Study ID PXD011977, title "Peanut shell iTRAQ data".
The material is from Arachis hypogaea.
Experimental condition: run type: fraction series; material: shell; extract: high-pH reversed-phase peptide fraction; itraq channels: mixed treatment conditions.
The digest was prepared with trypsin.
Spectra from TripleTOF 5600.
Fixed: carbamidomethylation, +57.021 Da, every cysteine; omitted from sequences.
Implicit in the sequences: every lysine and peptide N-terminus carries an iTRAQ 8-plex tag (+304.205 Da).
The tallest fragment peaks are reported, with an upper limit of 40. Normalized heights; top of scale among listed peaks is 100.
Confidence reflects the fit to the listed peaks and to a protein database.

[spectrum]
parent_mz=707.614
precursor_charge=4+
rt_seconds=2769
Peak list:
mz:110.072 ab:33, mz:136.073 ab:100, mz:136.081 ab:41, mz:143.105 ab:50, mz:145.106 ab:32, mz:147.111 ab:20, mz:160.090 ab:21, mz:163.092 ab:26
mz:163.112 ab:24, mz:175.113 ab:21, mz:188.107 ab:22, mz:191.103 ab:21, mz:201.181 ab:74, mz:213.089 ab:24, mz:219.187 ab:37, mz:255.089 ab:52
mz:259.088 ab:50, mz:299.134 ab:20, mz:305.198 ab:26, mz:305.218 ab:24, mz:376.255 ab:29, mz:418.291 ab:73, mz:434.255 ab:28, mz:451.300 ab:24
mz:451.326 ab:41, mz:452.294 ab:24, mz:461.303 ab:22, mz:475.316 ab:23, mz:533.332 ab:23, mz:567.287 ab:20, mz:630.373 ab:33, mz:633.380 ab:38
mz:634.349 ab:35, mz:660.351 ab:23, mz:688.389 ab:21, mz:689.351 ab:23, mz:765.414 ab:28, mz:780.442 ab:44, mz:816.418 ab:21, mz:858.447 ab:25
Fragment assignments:
- y1, 451.326
- b1, 376.255
- b5, 765.414
- a3, 533.332
- imm. Y, 136.073
Matches:
- ANAGFAYDYQLVDVPDYLGK (0.55)
Precursor neutral mass: 2826.427 Da